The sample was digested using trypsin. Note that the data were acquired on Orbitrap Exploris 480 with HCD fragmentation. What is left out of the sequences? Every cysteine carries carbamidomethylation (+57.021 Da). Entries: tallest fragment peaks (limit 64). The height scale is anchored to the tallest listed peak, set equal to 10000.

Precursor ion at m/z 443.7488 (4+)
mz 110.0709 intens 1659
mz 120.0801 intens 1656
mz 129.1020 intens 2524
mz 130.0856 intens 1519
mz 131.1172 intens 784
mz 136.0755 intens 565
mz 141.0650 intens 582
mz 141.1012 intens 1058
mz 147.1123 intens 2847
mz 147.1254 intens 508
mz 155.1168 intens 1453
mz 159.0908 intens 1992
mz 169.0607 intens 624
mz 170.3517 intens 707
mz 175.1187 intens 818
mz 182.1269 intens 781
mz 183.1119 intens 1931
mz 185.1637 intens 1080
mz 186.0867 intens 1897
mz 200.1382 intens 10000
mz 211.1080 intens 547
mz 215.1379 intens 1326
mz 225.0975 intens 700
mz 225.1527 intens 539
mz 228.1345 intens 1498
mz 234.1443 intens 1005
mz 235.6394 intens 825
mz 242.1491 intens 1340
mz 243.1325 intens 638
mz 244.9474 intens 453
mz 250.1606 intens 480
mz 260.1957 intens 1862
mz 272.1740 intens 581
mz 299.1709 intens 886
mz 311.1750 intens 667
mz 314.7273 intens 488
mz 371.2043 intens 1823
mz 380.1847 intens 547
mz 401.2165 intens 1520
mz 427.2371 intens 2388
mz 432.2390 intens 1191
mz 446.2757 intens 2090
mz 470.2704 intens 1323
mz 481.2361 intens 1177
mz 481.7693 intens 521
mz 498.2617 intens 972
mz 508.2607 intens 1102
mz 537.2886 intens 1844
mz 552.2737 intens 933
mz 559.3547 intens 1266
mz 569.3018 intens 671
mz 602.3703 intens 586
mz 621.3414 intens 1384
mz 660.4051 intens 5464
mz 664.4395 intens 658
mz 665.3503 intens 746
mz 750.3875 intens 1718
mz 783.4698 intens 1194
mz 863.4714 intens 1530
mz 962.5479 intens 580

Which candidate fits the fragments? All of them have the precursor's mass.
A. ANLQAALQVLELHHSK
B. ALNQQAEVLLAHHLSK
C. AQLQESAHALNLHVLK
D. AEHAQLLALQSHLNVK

Option A.

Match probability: 99%
Peaks accounted for: 147.1123 is y1, 129.1020 is y1-H2O, 186.0867 is b2, 537.2886 is y9-NH3 2+, 371.2043 is y3, 750.3875 is y6, 110.0709 is H immonium, 863.4714 is y7, 130.0856 is y1-NH3, 621.3414 is y5, 470.2704 is a5, 432.2390 is y7 2+, 481.2361 is b5-NH3, 508.2607 is y4, 234.1443 is y2, 498.2617 is b5, 552.2737 is b6-NH3, 299.1709 is b3, 569.3018 is b6, 311.1750 is y5 2+, 169.0607 is b2-NH3, 962.5479 is y8, 481.7693 is y8 2+